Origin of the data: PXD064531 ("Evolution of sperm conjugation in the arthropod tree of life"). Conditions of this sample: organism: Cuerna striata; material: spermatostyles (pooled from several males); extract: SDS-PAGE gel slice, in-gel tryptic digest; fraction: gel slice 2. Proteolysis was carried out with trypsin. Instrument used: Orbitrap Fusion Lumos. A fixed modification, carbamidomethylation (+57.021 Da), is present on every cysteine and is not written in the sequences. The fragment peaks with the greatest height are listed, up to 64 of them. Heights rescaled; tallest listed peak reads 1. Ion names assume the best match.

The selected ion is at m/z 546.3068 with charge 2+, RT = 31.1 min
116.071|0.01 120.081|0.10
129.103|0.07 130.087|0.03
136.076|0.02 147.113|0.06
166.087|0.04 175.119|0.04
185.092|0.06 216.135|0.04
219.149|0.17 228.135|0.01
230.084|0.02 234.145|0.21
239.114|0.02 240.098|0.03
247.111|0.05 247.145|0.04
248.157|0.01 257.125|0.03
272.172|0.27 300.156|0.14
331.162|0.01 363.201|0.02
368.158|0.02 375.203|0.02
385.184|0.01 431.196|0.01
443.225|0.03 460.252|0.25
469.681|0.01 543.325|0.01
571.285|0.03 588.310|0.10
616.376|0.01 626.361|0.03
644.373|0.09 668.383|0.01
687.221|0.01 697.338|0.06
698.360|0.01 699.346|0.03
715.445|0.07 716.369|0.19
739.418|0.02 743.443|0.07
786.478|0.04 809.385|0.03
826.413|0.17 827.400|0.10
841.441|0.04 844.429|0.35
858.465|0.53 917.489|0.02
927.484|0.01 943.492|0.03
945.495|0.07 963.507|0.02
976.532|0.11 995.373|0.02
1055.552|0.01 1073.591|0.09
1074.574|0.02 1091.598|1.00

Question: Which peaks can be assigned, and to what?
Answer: y1 +K = 147.113, y2 +S = 234.145, b5 = 543.325, b6 +T = 644.373, b7 +V = 743.443, b8 +D = 858.465, b9 +S = 945.495, y1-18 = 129.103, y1-17 = 130.087, y2-18 = 216.135, y3-18 = 331.162, y9-18 = 917.489, b6-18 = 626.361, b8-17 = 841.441, b9-18 = 927.484, a6 = 616.376, a7 = 715.445

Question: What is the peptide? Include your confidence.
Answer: RVISSTVDSK, probability 99%
Probable co-eluting peptide: FVQQQPSTR/2 at m/z 545.79, with y1 = 175.119, b2 = 247.145, y3 = 363.201, b3 = 375.203, y4 = 460.252, y5 = 588.310, y6 = 716.369, y7 = 844.429, y8 = 943.492